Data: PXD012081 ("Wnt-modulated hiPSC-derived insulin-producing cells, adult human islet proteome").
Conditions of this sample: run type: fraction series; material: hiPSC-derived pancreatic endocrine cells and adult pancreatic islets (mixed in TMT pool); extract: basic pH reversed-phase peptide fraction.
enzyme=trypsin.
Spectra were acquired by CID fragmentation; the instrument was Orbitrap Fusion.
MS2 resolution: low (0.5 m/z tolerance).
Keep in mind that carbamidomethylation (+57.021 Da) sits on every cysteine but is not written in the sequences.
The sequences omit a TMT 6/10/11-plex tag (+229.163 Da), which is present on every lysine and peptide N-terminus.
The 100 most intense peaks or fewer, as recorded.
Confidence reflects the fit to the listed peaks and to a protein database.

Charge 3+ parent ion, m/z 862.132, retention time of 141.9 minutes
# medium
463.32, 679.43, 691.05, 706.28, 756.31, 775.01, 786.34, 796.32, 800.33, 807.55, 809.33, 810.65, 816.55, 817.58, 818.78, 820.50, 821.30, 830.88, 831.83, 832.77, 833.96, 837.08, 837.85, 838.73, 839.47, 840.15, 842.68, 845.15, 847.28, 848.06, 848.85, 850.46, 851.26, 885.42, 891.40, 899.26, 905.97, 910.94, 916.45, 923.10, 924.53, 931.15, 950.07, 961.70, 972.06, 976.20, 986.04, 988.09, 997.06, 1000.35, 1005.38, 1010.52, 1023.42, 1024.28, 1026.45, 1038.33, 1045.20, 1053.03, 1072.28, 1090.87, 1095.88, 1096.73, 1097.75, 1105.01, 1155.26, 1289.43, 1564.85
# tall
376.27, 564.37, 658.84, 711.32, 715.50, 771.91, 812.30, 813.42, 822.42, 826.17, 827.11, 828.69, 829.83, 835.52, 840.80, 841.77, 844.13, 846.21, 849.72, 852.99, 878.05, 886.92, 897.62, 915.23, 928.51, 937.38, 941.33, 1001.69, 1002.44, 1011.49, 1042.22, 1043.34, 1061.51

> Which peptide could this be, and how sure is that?
LRNSEGEATELITETFTSK
Probability: 0.99

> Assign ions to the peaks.
376.27 y1
463.32 y2
564.37 y3
658.84 b10 2+
711.32 y4
715.50 b11 2+
771.91 b12 2+
812.30 y5
822.42 b13 2+
886.92 b14 2+
928.51 b15-H2O 2+
937.38 b15 2+
941.33 y6
1011.49 b16 2+
1042.22 y7
1043.34 y7 iso1
1061.51 b17 2+
1105.01 b18 2+

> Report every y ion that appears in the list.
y1, y2, y3, y4, y5, y6 and y7.

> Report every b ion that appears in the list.
b10, b11, b12, b13, b14, b15, b16, b17 and b18.

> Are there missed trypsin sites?
missed=1; after R2.

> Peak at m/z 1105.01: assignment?
m/z 1105.01 is due to b18 2+, that is, the first 18 residues (LRNSEGEATELITETFTS), charge 2+.